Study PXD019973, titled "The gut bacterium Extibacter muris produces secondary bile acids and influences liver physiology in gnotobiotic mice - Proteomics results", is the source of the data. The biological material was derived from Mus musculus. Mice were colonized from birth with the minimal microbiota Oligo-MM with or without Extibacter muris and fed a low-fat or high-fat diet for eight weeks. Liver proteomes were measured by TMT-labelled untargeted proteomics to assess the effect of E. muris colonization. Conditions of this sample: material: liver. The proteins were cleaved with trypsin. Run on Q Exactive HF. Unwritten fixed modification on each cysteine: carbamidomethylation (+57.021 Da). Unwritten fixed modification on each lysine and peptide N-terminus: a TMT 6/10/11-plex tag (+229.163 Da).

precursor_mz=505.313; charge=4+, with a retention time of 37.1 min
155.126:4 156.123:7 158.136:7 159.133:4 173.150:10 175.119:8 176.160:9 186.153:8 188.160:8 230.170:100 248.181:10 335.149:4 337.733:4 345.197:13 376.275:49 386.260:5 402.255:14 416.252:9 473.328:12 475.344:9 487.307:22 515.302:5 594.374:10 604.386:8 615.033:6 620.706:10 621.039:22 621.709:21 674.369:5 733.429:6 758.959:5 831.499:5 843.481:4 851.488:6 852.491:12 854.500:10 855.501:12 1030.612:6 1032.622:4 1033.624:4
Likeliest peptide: DKEPKEEVK [very high, 99%]
PTMs: only the fixed ones; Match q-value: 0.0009; Protein's organism: Mus musculus; Neutral mass: 2017.223 Da; Order not shown by the fragments: K2-E3, P4-K5
Annotated peaks:
cleaved tag	230.170
y1	376.275
b1	345.197
y6++	594.374
y2	475.344
b3++	416.252
y3	604.386
y4	733.429
b3	831.499
b7+++	515.302